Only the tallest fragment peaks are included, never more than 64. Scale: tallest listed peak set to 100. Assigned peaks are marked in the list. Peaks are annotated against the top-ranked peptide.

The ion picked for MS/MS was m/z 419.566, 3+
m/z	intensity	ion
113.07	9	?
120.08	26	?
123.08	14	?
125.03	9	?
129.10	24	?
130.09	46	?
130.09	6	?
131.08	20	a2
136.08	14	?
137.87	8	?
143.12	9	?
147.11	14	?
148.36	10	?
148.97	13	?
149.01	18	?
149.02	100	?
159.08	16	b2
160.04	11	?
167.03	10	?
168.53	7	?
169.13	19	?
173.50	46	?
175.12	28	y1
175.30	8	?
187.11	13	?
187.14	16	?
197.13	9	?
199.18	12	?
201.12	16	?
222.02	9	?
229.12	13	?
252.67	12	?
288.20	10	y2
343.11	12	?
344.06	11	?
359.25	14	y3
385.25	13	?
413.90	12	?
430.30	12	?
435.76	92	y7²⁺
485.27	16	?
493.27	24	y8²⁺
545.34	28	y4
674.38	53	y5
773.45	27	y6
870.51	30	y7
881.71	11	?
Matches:
  GTLDPVEK(+58.01)ALR (prob. 75%)

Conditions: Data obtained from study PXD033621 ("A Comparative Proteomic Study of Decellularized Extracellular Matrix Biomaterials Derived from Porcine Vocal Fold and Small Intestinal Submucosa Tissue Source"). The biological material was derived from Sus scrofa. The sample: material: vocal fold; treatment: native (not decellularized). Enzyme: trypsin. Acquisition was done on Orbitrap Fusion.